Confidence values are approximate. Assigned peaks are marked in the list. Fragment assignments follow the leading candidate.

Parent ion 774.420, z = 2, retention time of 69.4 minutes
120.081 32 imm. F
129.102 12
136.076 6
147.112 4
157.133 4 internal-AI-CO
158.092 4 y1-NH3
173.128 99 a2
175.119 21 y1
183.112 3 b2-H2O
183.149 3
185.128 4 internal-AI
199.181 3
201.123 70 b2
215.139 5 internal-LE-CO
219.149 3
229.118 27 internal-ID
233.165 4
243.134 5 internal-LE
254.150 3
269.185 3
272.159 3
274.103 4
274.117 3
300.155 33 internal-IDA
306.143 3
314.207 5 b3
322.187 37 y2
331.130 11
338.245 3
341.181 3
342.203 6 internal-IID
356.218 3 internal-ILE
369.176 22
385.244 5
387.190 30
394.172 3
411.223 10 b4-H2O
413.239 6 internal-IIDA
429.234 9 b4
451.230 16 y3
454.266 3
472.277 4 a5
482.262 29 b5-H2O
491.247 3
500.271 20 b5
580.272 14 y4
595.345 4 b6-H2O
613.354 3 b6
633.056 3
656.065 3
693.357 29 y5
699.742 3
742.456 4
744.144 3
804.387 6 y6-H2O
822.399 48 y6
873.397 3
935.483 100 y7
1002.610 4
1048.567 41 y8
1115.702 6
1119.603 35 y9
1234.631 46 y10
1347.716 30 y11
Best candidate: SIIDAILELEEFR, 99%
PTMs: none
Molecular formula: C70H114N16O23
Monoisotopic mass: 1546.8243 Da
Intensity explained: 83%
Backbone bonds with an ion: 11 of 12
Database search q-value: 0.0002
Organism: Methanothermobacter thermautotrophicus
Precursor neutral mass: 1546.825 Da

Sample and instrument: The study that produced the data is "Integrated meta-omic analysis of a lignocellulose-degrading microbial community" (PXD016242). The proteins had been digested by trypsin. Instrument = Q Exactive; fragmentation = HCD.